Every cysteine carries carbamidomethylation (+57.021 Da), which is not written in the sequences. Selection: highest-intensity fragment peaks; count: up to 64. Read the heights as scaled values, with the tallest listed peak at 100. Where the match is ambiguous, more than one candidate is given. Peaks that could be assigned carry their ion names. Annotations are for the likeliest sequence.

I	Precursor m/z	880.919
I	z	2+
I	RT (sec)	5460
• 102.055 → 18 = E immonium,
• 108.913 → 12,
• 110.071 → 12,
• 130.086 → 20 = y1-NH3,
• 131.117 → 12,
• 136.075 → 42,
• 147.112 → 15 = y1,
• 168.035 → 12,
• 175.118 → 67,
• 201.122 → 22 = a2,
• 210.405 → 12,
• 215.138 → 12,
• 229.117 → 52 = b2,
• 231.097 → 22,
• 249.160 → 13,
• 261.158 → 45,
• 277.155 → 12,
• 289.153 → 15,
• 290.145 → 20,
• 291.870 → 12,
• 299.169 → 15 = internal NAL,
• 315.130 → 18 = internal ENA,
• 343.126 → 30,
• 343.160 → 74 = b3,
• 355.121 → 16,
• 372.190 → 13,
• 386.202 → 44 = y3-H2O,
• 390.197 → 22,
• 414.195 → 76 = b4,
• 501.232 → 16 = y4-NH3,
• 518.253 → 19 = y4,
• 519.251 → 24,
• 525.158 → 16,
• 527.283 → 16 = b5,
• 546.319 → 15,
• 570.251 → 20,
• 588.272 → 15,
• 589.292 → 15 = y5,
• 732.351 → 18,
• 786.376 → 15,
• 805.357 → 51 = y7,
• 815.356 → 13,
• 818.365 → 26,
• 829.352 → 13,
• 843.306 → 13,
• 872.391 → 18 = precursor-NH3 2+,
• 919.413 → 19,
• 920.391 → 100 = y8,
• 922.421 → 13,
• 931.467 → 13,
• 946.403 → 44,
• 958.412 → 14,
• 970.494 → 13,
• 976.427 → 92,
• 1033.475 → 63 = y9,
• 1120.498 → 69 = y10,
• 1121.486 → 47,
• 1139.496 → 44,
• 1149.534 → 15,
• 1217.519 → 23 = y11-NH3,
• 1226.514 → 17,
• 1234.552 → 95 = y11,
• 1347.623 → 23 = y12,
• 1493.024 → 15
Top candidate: VENALNSIDSEANQEK
Reliability: 99%
Calculated mass: 1759.8224 Da | Bond coverage: 11 of 15 | Precursor neutral mass: 1759.823 Da

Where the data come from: Organism(s): Homo sapiens. Sample conditions: material: colorectal tissue, microdissected cells (FFPE); clinical group: adenoma. Proteins were digested with trypsin. MS2 fragmentation method: HCD.